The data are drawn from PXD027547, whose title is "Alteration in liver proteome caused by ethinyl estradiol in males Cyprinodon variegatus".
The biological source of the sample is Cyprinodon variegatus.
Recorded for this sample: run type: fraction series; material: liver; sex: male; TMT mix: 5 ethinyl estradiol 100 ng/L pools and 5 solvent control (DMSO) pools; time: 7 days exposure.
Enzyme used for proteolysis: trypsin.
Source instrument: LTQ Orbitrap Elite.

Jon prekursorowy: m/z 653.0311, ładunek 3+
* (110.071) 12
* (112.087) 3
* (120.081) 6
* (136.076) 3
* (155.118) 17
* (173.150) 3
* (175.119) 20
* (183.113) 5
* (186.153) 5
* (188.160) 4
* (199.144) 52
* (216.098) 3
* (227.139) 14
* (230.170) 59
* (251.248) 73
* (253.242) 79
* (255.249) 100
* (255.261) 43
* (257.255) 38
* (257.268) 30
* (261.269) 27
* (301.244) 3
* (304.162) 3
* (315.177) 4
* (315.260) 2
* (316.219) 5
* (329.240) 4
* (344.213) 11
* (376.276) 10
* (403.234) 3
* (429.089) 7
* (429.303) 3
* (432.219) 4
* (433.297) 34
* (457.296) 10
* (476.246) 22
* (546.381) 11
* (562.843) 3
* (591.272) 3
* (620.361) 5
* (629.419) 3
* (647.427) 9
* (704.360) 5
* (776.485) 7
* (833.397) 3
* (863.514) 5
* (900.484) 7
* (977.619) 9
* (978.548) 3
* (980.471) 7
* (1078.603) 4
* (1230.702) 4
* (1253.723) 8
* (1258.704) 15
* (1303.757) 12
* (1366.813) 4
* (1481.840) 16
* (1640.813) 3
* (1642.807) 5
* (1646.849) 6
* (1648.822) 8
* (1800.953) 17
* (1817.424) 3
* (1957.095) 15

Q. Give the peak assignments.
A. 175.119: y1 +R, 304.162: y2 +E, 476.246: y4 +TA, 591.272: y5 +D, 704.360: y6 +L, 833.397: y7 +E, 980.471: y8 +F, 344.213: b1 +[TMT6plex]-N, 457.296: b2 +L, 620.361: b3 +Y, 977.619: b4 +K[TMT6plex], 562.843: b5 2+ +F, 1253.723: b6 +E, 1366.813: b7 +L, 1481.840: b8 +D, 316.219: a1, 429.303: a2, 112.087: imm(R-NH3), 120.081: imm(F), 136.076: imm(Y), 230.170: cleaved tag

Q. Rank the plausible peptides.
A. [TMT6plex]-NLYK[TMT6plex]FELDTAER - 0.99

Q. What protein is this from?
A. Dolichyl-diphosphooligosaccharide--protein glycosyltransferase subunit 2 (A0A3Q2C847), residues 459 to 470; it is shared, with other genes numbering 1.

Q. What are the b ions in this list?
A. b1, b2, b3, b4, b5, b6, b7 and b8.

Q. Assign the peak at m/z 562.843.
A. The annotation at m/z 562.843 is b5 2+, which stands for the first 5 residues (NLYKF), charge 2+.

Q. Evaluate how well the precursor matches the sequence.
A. The theoretical m/z is 653.0314, which gives an error of -0.4 ppm.